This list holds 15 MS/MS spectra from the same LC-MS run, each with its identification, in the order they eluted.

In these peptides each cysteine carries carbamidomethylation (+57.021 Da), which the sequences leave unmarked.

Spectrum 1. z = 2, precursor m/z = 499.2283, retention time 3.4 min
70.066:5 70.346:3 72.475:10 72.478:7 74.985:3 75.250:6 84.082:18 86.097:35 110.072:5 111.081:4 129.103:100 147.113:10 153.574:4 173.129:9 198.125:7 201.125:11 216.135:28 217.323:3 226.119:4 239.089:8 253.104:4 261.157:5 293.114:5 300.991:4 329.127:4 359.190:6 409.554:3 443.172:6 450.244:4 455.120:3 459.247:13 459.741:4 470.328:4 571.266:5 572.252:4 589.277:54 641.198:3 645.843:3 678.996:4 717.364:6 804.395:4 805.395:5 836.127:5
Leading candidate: EYEEVSNK
Match confidence: probable, 90%
Competing matches: nothing close
Modifications: none
Elemental formula: C42H64N10O18
Measured neutral mass: 996.442 Da
Order not fixed by the main ion series: E1-Y2, E3-S6
Explained peaks: y1 = 147.113, y2 = 261.157, b2 = 293.114, y1-H2O = 129.103, imm K-NH3 = 84.082

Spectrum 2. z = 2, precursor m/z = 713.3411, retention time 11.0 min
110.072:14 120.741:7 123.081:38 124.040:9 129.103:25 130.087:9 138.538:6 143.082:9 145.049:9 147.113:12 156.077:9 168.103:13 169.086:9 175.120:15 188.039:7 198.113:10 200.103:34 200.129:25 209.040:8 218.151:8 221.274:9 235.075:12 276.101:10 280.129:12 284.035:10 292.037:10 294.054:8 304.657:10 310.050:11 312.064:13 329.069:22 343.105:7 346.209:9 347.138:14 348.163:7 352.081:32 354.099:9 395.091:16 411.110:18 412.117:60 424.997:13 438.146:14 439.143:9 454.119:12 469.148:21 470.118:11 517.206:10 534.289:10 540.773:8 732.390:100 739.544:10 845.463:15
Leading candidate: AAGM[Oxidation]SM[Oxidation]IPTSTGAAK
Match confidence: confident, 99%
Competing matches: nothing close
Modifications: oxidation on M4 and oxidation on M6
Elemental formula: C57H100N16O22S2
Measured neutral mass: 1424.668 Da
Order not fixed by the main ion series: S5-I7, P8-T9, S10-T11, G12-A13
Explained peaks: y1 = 147.113, y2 = 218.151, y4 = 346.209, y6 = 534.289, y8 = 732.390, b2 = 143.082, b3 = 200.103, b4 = 347.138, y1-H2O = 129.103, y1-NH3 = 130.087, b6-CH4SO = 517.206, int(AGM[Oxidation]) = 276.101

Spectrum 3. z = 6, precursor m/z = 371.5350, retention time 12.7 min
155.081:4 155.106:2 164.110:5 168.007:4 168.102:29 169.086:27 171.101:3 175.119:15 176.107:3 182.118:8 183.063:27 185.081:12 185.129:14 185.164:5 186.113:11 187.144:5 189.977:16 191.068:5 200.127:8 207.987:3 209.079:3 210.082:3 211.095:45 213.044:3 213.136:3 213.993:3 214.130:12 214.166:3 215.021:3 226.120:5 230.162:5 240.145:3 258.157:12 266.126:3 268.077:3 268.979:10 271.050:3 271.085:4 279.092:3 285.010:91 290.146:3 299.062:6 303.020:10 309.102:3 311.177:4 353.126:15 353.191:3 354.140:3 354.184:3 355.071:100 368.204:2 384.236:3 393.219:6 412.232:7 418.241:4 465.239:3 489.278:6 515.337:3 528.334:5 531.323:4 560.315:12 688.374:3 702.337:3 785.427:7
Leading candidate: RTPGVGEHQLHINPQAAKDR
Match confidence: probable, 90%
Competing matches: nothing close
Modifications: none
Elemental formula: C94H154N34O29
Measured neutral mass: 2223.166 Da
Order not fixed by the main ion series: R1-T2, P3-G4, V5-N13
Explained peaks: y1 = 175.119, y2 = 290.146, y3 = 418.241, y4 = 489.278, y5 = 560.315, y6 = 688.374, y7 = 785.427, y7++ = 393.219, b2 = 258.157, b4 = 412.232, b2-H2O = 240.145, a2 = 230.162, a4 = 384.236

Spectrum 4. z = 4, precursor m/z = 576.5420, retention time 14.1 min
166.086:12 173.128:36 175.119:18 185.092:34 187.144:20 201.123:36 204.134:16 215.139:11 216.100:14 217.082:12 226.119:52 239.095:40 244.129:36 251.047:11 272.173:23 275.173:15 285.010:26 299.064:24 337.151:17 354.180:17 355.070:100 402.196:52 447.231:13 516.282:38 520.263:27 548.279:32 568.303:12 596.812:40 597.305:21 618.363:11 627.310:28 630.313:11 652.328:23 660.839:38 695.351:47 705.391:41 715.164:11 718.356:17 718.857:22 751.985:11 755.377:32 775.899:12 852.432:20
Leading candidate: KDSAPQQLDQGSEESKFRPR
Match confidence: confident, 99%
Competing matches: nothing close
Modifications: none
Elemental formula: C96H155N31O35
Measured neutral mass: 2302.139 Da
Order not fixed by the main ion series: K1-D2, P5-Q6, S12-R18
Explained peaks: y1 = 175.119, y2 = 272.173, y9++ = 568.303, y10++ = 596.812, y11++ = 660.839, y12++ = 718.356, b2 = 244.129, b3++ = 166.086, b4 = 402.196, b6 = 627.310, b7 = 755.377, y11-NH3++ = 652.328, b2-H2O = 226.119, int(PQQ) = 354.180, y12++ iso1 = 718.857

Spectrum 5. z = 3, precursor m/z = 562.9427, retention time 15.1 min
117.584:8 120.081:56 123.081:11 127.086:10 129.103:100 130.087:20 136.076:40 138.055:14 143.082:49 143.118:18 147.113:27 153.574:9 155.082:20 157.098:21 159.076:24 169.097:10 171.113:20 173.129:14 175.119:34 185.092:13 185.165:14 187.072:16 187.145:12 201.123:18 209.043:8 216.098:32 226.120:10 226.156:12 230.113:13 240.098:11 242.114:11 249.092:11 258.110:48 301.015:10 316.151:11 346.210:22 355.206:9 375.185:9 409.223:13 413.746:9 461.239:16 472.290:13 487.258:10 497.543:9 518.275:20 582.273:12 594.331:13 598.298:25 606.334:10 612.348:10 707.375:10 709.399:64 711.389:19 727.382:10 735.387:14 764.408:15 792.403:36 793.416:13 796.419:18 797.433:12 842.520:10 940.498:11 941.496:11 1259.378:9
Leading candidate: AADAM[Oxidation]TGLTQLHDAQK
Match confidence: confident, 99%
Competing matches: nothing close
Modifications: oxidation on M5
Elemental formula: C69H115N21O26S
Measured neutral mass: 1685.806 Da
Order not fixed by the main ion series: A4-M5, T6-L8, T9-Q10, A14-Q15
Explained peaks: y1 = 147.113, y3 = 346.210, y4 = 461.239, y5 = 598.298, y6 = 711.389, y8 = 940.498, y11++ = 606.334, b2 = 143.082, b3 = 258.110, y1-H2O = 129.103, y1-NH3 = 130.087, b3-H2O = 240.098, a3 = 230.113, y8 iso1 = 941.496
Apparently also in the isolation window: TRQTFTGPSPTRPAAP [z=3] - y6 = 612.348, y7 = 709.399, b6 = 735.387, b7 = 792.403

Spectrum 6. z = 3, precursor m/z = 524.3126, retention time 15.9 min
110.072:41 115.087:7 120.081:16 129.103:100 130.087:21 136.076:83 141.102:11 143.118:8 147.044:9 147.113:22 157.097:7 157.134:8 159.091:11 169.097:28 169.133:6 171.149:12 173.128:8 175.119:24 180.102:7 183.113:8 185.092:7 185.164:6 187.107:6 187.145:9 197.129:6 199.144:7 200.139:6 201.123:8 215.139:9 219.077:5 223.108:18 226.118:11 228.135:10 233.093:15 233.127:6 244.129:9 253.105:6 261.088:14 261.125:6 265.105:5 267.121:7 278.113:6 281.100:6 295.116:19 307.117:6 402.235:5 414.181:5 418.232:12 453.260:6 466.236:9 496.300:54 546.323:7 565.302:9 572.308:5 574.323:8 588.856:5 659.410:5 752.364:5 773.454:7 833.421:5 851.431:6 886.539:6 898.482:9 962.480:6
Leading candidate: VDKQTIINIKGVDK
Match confidence: probable, 90%
Competing matches: nothing close
Modifications: none
Elemental formula: C69H123N19O22
Measured neutral mass: 1569.916 Da
Order not fixed by the main ion series: V1-T5, G11-D13
Explained peaks: y1 = 147.113, y4 = 418.232, y5 = 546.323, y6 = 659.410, y7 = 773.454, y8 = 886.539, b5 = 572.308, y1-H2O = 129.103, y1-NH3 = 130.087, y2-H2O = 244.129, a2 = 187.107

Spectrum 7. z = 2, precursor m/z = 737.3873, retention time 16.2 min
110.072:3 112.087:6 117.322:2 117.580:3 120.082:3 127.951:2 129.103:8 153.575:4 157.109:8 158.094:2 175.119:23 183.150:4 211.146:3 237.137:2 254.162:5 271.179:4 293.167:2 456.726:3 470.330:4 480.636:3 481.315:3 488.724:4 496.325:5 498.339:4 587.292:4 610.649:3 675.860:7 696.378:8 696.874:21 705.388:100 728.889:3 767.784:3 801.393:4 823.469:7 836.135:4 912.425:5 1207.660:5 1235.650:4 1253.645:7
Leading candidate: RPGFEGGQM[Oxidation]PLIR
Match confidence: probable, 90%
Competing matches: nothing close
Modifications: oxidation on M9
Elemental formula: C64H104N20O18S
Measured neutral mass: 1472.760 Da
Order not fixed by the main ion series: R1-P2, G3-E5, G6-M9, P10-I12
Explained peaks: y1 = 175.119, y4 = 498.339, b2 = 254.162, b5 = 587.292, b9++ = 488.724, y1-H2O = 157.109, y1-NH3 = 158.094, y2-NH3 = 271.179, y4-NH3 = 481.315, b2-NH3 = 237.137, b3-H2O = 293.167, b12-CH4SO = 1235.650, p-CH4SO++ = 705.388, imm R-NH3 = 112.087, imm F = 120.082

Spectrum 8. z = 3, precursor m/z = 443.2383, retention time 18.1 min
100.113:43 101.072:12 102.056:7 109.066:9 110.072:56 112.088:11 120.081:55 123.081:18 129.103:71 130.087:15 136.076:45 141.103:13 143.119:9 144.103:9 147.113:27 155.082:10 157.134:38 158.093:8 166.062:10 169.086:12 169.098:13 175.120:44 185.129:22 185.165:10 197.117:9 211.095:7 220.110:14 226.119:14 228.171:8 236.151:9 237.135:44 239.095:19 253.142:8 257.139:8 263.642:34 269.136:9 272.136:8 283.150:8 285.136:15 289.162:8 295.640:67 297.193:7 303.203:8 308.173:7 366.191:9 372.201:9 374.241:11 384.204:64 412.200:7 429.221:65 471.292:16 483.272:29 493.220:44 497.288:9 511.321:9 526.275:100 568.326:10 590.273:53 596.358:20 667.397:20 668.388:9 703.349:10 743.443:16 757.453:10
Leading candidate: VHFVLAAPGM[Oxidation]NR
Match confidence: confident, 99%
Competing matches: nothing close
Modifications: oxidation on M10
Elemental formula: C59H94N18O15S
Measured neutral mass: 1326.693 Da
Order not fixed by the main ion series: V1-H2, G9-M10
Explained peaks: y1 = 175.120, y2 = 289.162, y4 = 493.220, y5 = 590.273, y5++ = 295.640, b2 = 237.135, b3 = 384.204, b4 = 483.272, b5 = 596.358, b6 = 667.397, y1-NH3 = 158.093, y2-NH3 = 272.136, y3-CH4SO = 372.201, y4-CH4SO = 429.221, y5-CH4SO = 526.275, y5-CH4SO++ = 263.642, b3-H2O = 366.191, int(APG) = 226.119, int(HFVL) = 497.288, imm H = 110.072, imm R-NH3 = 112.088, imm F = 120.081

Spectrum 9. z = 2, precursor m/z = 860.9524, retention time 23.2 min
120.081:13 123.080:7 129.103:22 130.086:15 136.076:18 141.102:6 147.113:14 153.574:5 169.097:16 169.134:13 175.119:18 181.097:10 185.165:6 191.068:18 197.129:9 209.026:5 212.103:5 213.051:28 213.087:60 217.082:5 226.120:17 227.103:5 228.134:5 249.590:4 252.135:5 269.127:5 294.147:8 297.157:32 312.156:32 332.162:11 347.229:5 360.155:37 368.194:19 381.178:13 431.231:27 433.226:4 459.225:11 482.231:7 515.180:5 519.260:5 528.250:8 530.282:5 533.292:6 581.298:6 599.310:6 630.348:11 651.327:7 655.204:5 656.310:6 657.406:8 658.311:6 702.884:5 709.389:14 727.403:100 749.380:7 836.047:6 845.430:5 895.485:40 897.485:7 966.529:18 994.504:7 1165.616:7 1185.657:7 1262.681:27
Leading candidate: VPDFPAQAPAPPGETVK
Match confidence: confident, 99%
Competing matches: nothing close
Modifications: none
Elemental formula: C79H121N19O24
Measured neutral mass: 1719.890 Da
Order not fixed by the main ion series: V1-P2, A6-Q7, P9-A10, G13-E14, T15-V16
Explained peaks: y1 = 147.113, y3 = 347.229, y5 = 533.292, y6 = 630.348, y7 = 727.403, y9 = 895.485, y10 = 966.529, y12 = 1165.616, y13 = 1262.681, b2 = 197.129, b3 = 312.156, b4 = 459.225, b10 = 994.504, y1-H2O = 129.103, y1-NH3 = 130.086, y7-H2O = 709.389, b3-H2O = 294.147, a2 = 169.134, a4 = 431.231, int(PA-CO) = 141.102, int(PA) = 169.097, int(PD) = 213.087, int(PPG) = 252.135, int(PAQ) = 297.157, int(PDF) = 360.155, int(PAQA) = 368.194, int(PPGE) = 381.178, int(PDFPA) = 528.250, int(PPGETV) = 581.298, int(PDFPAQ) = 656.310, imm F = 120.081

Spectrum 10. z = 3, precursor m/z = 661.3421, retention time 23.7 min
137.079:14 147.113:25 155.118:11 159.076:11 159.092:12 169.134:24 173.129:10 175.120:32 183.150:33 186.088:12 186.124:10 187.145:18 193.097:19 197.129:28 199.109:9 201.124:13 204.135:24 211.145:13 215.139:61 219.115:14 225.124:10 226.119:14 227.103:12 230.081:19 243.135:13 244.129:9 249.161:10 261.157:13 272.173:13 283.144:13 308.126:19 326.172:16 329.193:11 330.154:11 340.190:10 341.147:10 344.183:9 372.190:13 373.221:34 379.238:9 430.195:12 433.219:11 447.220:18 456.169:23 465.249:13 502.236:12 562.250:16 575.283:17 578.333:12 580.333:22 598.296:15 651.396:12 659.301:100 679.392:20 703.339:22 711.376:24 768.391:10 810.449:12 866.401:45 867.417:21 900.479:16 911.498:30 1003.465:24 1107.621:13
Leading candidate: ELTVGDKAPELGIPDQDGK
Match confidence: probable, 90%
Competing matches: nothing close
Modifications: none
Elemental formula: C85H140N22O32
Measured neutral mass: 1981.004 Da
Order not fixed by the main ion series: E1-L2, V4-I13, Q16-D17
Explained peaks: y1 = 147.113, y2 = 204.135, y4 = 447.220, y5 = 562.250, y6 = 659.301, y6++ = 330.154, b2 = 243.135, b3 = 344.183, y2-H2O = 186.124, y4-NH3 = 430.195, b2-H2O = 225.124, b3-H2O = 326.172, a2 = 215.139, int(PEL) = 340.190, int(PDQ) = 341.147, int(GDKA) = 372.190
Apparently also in the isolation window: SGYM[Oxidation]VDYFHYQSDTPR [z=3] - y1 = 175.120, y2 = 272.173, b3 = 308.126, y3 = 373.221, y5 = 575.283, y6 = 703.339, y7 = 866.401, y8 = 1003.465

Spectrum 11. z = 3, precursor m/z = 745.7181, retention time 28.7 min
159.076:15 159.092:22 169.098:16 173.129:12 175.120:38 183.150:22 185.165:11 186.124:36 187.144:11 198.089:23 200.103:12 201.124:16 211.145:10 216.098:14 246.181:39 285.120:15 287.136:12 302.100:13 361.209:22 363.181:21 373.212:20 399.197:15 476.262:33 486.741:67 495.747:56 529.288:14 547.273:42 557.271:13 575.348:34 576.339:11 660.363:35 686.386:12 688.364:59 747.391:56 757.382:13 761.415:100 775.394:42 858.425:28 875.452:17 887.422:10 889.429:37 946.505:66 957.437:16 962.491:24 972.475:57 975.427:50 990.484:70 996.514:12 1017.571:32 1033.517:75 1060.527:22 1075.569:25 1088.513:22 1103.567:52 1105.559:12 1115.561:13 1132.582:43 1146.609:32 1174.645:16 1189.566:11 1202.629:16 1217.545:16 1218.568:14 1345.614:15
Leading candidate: RTESTLSNTLVSAQSLADDVK
Match confidence: probable, 90%
Competing matches: nothing close
Modifications: none
Elemental formula: C92H159N27O37
Measured neutral mass: 2234.132 Da
Order not fixed by the main ion series: R1-L6, S12-A13, A17-D18, V20-K21
Explained peaks: y2 = 246.181, y3 = 361.209, y5 = 547.273, y6 = 660.363, y7 = 747.391, y8 = 875.452, y10 = 1033.517, y11 = 1132.582, b6 = 688.364, b7 = 775.394, b8 = 889.429, b9 = 990.484, b9++ = 495.747, b10 = 1103.567, b11 = 1202.629, y8-NH3 = 858.425, y11-NH3 = 1115.561, b5-H2O = 557.271, b7-H2O = 757.382, b9-H2O = 972.475, b9-H2O++ = 486.741, a9 = 962.491, a10 = 1075.569, a11 = 1174.645, int(SA) = 159.076, int(LS-CO) = 173.129, int(NT-H2O) = 198.089, int(AQ) = 200.103, int(LS) = 201.124, int(NT) = 216.098, int(SAQ) = 287.136, int(ADD) = 302.100

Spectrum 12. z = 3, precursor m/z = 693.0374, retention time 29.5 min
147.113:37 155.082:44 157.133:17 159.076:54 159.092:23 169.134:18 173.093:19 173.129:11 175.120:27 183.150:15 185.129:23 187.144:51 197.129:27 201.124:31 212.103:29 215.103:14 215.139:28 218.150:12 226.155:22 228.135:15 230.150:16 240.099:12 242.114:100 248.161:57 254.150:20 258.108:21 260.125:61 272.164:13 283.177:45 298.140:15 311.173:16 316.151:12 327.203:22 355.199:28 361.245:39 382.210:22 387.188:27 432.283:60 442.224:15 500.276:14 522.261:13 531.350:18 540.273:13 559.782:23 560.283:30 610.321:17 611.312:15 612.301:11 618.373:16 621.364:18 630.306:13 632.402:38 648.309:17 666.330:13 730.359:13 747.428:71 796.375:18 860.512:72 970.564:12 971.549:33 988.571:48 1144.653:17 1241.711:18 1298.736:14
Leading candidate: SATISSTMGPGVQLDTVALTK
Match confidence: confident, 99%
Competing matches: nothing close
Modifications: none
Elemental formula: C88H153N23O32S
Measured neutral mass: 2076.090 Da
Order not fixed by the main ion series: S1-A2, I4-M8, G11-V12
Explained peaks: y1 = 147.113, y2 = 248.161, y3 = 361.245, y4 = 432.283, y5 = 531.350, y6 = 632.402, y7 = 747.428, y8 = 860.512, y9 = 988.571, y11 = 1144.653, y12 = 1241.711, y12++ = 621.364, y13 = 1298.736, b2 = 159.076, b3 = 260.125, y2-H2O = 230.150, y9-H2O = 970.564, y9-NH3 = 971.549, b3-H2O = 242.114, b4-H2O = 355.199, b7-H2O = 630.306, int(GP) = 155.082, int(AL-CO) = 157.133, int(AT) = 173.093, int(IS-CO) = 173.129, int(AL) = 185.129, int(TI-CO) = 187.144, int(TI-H2O) = 197.129, int(IS) = 201.124, int(GPG) = 212.103, int(TI) = 215.139, int(VQ) = 228.135, int(PGV) = 254.150, int(TVA) = 272.164, int(DTV-H2O) = 298.140, int(GPGV) = 311.173, int(DTV) = 316.151, int(PGVQ) = 382.210, int(DTVA) = 387.188, int(PGVQLD) = 610.321

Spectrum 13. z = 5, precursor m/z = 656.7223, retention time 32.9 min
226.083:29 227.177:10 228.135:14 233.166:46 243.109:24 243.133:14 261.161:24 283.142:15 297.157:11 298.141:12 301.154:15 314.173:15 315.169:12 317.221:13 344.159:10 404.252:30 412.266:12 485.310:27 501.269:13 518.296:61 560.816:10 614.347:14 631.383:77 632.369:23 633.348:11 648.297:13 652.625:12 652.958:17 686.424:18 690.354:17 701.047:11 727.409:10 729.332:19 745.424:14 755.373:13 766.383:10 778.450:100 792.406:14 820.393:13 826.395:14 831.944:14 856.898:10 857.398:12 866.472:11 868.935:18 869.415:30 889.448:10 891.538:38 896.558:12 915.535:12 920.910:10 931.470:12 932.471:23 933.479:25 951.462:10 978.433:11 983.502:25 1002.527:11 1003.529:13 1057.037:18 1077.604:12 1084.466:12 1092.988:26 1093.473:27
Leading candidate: NQTFIRGDYQHDNHNNFTWLFLNSVAK
Match confidence: probable, 90%
Competing matches: nothing close
Modifications: none
Elemental formula: C148H211N43O43
Measured neutral mass: 3278.575 Da
Order not fixed by the main ion series: N1-Q2, F4-D8, Y9-N15, N16-T18, V25-K27
Explained peaks: y3 = 317.221, y4 = 404.252, y5 = 518.296, y6 = 631.383, y7 = 778.450, y8 = 891.538, y9 = 1077.604, b2 = 243.109, b3 = 344.159, b8 = 932.471, b15++ = 920.910, y5-NH3 = 501.269, y6-NH3 = 614.347, y16-H2O++ = 951.462, b2-NH3 = 226.083, b12-H2O++ = 729.332, b18-H2O++ = 1092.988, b18-NH3++ = 1093.473, int(LN) = 228.135, int(FI-CO) = 233.166, int(FI) = 261.161, int(NSV-H2O) = 283.142, int(LNS-H2O) = 297.157, int(NSV) = 301.154, int(LNS) = 315.169, b8 iso1 = 933.479

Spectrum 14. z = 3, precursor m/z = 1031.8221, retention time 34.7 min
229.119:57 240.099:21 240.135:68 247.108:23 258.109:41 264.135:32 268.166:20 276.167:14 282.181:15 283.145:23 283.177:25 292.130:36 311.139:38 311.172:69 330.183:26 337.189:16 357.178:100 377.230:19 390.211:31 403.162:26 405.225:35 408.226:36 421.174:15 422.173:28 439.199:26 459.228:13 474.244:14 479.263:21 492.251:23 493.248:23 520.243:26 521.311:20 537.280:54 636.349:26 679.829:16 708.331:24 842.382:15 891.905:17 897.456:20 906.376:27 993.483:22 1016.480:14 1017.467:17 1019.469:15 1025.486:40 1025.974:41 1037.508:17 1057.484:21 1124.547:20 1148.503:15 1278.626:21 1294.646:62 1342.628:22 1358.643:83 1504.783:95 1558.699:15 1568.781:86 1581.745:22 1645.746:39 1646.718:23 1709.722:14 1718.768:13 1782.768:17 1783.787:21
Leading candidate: VEQYFLSIPAVHSTDAM[Oxidation]SGM[Oxidation]NFVFNTR
Match confidence: probable, 90%
Competing matches: nothing close
Modifications: oxidation on M17 and oxidation on M20
Elemental formula: C137H205N35O43S2
Measured neutral mass: 3092.444 Da
Order not fixed by the main ion series: V1-E2, F5-I8, P9-H12, S13-G19, N21-F22, T26-R27
Explained peaks: y2 = 276.167, y3 = 390.211, y4 = 537.280, y5 = 636.349, y7 = 897.456, y15 = 1709.722, y19++ = 1057.484, b2 = 229.119, b3 = 357.178, b4 = 520.243, b19++ = 1025.486, y10-CH4SO = 1124.547, y12-CH4SO = 1342.628, y14-CH4SO = 1558.699, b19-H2O++ = 1016.480, int(PAV) = 268.166, int(IPA) = 282.181, int(EQY-H2O) = 403.162, int(PAVH) = 405.225, int(EQY) = 421.174, int(QYF) = 439.199

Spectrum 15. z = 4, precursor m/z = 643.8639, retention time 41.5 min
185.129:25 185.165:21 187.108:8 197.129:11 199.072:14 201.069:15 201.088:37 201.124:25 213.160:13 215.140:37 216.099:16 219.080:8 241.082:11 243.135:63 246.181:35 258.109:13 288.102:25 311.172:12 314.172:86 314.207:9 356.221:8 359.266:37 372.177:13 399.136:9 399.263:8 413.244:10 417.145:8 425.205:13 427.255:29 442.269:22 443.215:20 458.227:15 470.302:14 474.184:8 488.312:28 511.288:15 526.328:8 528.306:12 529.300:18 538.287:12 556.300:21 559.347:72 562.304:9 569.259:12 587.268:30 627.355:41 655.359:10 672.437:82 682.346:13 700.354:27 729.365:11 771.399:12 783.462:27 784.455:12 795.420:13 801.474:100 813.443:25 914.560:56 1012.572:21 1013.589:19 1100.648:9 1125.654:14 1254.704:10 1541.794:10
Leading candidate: LSQEELIKAIESMSVLELAELVK
Match confidence: confident, 99%
Competing matches: nothing close
Modifications: none
Elemental formula: C114H198N26O38S
Measured neutral mass: 2571.426 Da
Order not fixed by the main ion series: L1-S2, Q3-E4, K8-A9, S12-M13, S14-V15, V22-K23
Explained peaks: y2 = 246.181, y3 = 359.266, y4 = 488.312, y5 = 559.347, y6 = 672.437, y7 = 801.474, y8 = 914.560, y10 = 1100.648, b2 = 201.124, b4 = 458.227, b5 = 587.268, b6 = 700.354, b7 = 813.443, b9 = 1012.572, b10 = 1125.654, b11 = 1254.704, y4-H2O = 470.302, y7-H2O = 783.462, y7-NH3 = 784.455, b3-H2O = 311.172, b5-H2O = 569.259, b6-H2O = 682.346, b7-H2O = 795.420, b14-H2O = 1541.794, b14-H2O++ = 771.399, int(AI) = 185.129, int(VL-CO) = 185.165, int(SV) = 187.108, int(SM-H2O) = 201.069, int(AE) = 201.088, int(VL) = 213.160, int(EL-CO) = 215.140, int(SQ) = 216.099, int(SM) = 219.080, int(EL) = 243.135, int(QE) = 258.109, int(AIE) = 314.172, int(ELI) = 356.221, int(EEL) = 372.177, int(AELV) = 413.244, int(LELA) = 427.255, int(KAIE) = 442.269, int(ELAE) = 443.215, int(SQEE) = 474.184

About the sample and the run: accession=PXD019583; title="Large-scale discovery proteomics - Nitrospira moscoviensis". Sample: Nitrospira moscoviensis. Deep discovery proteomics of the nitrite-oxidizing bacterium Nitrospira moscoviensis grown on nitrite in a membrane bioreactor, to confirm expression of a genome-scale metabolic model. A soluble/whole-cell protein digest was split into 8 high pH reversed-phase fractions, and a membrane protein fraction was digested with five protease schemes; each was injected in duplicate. The sample: strain: M-1; genome: NZ_CP011801.1; material: cells; medium: NOB mineral salts medium with nitrite; setting: membrane bioreactor, steady state; extract: membrane protein fraction (DDM solubilised). The protein sample was treated with trypsin for digestion. Spectra from Q Exactive.